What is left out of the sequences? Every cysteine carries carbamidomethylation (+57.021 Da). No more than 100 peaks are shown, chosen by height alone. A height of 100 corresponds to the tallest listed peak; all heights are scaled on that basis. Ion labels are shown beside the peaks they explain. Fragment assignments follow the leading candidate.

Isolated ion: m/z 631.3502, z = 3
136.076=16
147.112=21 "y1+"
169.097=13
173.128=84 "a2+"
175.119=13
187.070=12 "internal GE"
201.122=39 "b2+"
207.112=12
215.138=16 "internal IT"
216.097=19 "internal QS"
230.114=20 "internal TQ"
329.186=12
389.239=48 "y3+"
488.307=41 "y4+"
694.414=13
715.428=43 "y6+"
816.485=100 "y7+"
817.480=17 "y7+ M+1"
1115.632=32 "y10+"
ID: SITQSFIGEITNIVLEK
Probability correct: 0.90
Also possible: n/a
Molecular formula: C85H142N20O28; Calculated monoisotopic mass: 1891.0302 Da; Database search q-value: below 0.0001; From protein: Lactose phosphotransferase system repressor (lacR, P26422); Position in protein: 149-165; Species: Streptococcus mutans; Precursor neutral mass: 1891.029 Da

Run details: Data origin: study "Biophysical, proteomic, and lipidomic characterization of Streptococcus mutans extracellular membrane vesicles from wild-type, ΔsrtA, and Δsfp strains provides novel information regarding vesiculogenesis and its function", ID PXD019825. The origin of the sample is Streptococcus mutans serotype C. The sample: material: cytoplasmic membrane; medium: Terleckyj defined medium; genotype: srtA deletion. Digestion of the proteins employed trypsin. Measured on Q Exactive HF.